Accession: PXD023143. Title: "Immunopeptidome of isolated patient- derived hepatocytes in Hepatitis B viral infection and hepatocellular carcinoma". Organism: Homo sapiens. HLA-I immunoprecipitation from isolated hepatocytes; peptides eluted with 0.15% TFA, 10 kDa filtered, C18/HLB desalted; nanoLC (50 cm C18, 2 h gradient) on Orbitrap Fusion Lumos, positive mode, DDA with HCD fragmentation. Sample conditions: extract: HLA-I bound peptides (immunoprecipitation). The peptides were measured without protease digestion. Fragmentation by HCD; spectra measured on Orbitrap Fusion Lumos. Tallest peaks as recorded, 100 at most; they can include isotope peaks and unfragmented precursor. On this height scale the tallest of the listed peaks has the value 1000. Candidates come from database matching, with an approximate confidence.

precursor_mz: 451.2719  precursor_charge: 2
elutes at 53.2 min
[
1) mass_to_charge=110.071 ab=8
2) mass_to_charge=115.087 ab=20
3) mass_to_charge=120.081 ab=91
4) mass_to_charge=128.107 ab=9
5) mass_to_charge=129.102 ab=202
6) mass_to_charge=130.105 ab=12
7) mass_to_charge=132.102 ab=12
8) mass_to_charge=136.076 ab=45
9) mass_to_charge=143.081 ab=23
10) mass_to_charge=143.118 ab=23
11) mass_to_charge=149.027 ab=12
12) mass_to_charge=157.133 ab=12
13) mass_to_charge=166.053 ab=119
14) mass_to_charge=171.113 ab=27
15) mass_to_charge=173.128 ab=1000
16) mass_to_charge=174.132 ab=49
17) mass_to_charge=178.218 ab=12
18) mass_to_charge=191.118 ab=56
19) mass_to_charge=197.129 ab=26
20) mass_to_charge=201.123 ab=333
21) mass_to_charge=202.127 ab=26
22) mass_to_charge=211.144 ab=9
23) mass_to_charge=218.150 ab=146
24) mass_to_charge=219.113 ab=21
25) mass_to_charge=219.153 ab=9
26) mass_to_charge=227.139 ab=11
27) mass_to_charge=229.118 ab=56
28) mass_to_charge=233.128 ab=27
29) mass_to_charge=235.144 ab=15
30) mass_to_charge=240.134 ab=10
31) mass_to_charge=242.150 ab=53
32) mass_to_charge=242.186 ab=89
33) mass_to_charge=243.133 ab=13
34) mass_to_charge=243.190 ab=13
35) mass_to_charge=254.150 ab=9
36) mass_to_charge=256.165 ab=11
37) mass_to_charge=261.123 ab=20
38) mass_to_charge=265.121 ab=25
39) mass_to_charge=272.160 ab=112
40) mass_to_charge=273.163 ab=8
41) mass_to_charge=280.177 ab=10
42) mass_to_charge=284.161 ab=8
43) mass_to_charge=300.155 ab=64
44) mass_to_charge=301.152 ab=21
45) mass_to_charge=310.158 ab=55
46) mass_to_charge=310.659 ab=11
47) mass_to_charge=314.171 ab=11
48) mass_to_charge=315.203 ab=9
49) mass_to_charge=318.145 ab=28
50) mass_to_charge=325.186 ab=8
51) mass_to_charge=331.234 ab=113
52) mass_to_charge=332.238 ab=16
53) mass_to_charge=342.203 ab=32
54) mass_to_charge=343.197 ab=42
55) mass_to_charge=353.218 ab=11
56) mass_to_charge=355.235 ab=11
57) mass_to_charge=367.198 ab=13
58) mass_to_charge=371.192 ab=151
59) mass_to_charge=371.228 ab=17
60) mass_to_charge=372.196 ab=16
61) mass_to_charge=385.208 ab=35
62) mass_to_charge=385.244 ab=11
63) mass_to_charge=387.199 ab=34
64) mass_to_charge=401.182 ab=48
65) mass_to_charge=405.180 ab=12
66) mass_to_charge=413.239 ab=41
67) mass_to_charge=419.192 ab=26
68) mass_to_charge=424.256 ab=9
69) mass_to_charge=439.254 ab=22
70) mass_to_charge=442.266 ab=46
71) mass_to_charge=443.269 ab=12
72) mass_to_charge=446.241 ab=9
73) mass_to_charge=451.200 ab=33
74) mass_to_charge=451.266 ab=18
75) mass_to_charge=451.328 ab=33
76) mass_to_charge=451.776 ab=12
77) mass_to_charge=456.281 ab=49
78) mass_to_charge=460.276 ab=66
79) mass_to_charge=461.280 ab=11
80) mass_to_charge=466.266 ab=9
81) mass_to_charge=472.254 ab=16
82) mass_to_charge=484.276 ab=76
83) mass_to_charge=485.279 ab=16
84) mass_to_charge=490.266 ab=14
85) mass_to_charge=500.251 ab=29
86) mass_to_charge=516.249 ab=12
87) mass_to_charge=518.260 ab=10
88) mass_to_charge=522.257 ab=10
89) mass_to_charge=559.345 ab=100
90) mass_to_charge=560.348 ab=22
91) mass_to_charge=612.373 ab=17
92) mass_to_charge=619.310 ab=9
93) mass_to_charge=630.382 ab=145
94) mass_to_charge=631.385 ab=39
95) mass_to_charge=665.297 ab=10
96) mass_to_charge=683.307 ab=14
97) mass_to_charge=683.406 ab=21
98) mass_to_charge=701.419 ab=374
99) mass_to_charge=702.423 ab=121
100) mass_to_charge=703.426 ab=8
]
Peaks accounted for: y1 at 132.10, y3 at 331.23, y4 at 460.28, y5 at 559.35, y5^2+ at 280.18, y6 at 630.38, y7 at 701.42, b2 at 201.12, b3 at 272.16, b4 at 343.20, b5 at 442.27, y6-18 at 612.37, y7-18 at 683.41, b3-18 at 254.15, b4-18 at 325.19, b5-18 at 424.26, a2 at 173.13, a4 at 315.20, internal-AA-28 at 115.09, internal-AA at 143.08, internal-AV-28 at 143.12, internal-AV at 171.11, internal-VE at 229.12, internal-AAV at 242.15, internal-AVE at 300.16, internal-AAVE at 371.19, a2 iso1 at 174.13, b2 iso1 at 202.13, b3 iso1 at 273.16, y3 iso1 at 332.24, internal-AAVE iso1 at 372.20, b5 iso1 at 443.27, y4 iso1 at 461.28, y5 iso1 at 560.35, y6 iso1 at 631.39, y7 iso1 at 702.42, y7 iso2 at 703.43
Assignment: ISAAVEKAI (very high)
Modified residues: none | Formula: C40H72N10O13 | Error: +1.3 ppm | Backbone bonds with an ion: 6 of 8 | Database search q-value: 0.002 | Species: Homo sapiens | Observed mass: 900.529 Da | Order not fixed by the main ion series: I1-S2, K7-A8